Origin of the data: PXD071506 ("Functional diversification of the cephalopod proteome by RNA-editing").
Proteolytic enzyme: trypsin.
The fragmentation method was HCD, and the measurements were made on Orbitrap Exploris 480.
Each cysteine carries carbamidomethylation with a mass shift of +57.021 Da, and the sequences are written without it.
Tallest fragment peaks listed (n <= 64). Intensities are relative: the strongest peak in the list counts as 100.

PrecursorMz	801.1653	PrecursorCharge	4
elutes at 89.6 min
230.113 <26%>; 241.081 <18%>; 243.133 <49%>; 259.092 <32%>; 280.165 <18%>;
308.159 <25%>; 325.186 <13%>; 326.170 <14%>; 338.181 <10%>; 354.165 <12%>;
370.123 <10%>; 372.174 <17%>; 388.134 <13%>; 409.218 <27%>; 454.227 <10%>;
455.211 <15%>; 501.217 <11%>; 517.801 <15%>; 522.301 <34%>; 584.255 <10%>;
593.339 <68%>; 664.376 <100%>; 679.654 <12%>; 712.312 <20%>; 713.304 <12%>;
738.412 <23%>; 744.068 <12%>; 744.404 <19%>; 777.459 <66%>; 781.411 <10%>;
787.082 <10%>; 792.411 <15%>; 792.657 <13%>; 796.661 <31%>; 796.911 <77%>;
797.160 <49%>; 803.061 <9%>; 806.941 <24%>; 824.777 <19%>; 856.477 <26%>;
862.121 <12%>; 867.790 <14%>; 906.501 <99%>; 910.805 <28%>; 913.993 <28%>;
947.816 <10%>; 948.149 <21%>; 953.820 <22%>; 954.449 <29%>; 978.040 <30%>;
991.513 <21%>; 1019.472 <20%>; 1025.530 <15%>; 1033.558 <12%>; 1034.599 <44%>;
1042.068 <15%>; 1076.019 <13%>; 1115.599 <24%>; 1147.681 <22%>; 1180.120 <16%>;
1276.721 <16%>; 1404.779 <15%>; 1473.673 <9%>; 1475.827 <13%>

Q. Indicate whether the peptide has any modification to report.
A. No, nothing to report.

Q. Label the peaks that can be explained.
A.
y2+ +YR: 338.181
y3+ +A: 409.218
y4+ +L: 522.301
y5+ +A: 593.339
y6+ +A: 664.376
y7+ +L: 777.459
y8+ +E: 906.501
y9+ +K: 1034.599
y9++: 517.801
y10+ +L: 1147.681
y11+ +E: 1276.721
y12+ +Q: 1404.779
y13+ +A: 1475.827
y13++: 738.412
y14++ +H: 806.941
y15++ +V: 856.477
y16++ +D: 913.993
y17++ +K: 978.040
y18++ +Q: 1042.068
y19++ +F: 1115.599
y19+++: 744.068
y20++ +E: 1180.120
y20+++: 787.082
y21+++ +L: 824.777
y22+++ +E: 867.790
y23+++ +E: 910.805
y24+++ +E: 953.820
y25+++ +L: 991.513
b2+ +QT: 230.113
y18-NH3++: 1033.558
b3-H2O+: 325.186
b3-NH3+: 326.170
b4-H2O+: 454.227
b4-NH3+: 455.211
b5-NH3+: 584.255
b6-H2O+: 712.312
b6-NH3+: 713.304
b12-NH3+: 1473.673
b17-NH3++: 1019.472
b18-NH3++: 1076.019
precursor-H2O++++: 796.661
precursor-NH3++++: 796.911
internal EE-H2O: 241.081
internal LE: 243.133
internal EE: 259.092
internal LEE-H2O: 354.165
internal EEE-H2O: 370.123
internal LEE: 372.174
internal EEE: 388.134
internal LEEE: 501.217
y19+++ iso1: 744.404
precursor-NH3++++ iso1: 797.160

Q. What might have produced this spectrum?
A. QTLEEELEFQKDVHAQELKELAALAYR
Certainty: very high
Could also be: none

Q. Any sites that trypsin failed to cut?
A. Total missed: 2 (after K11 and K19).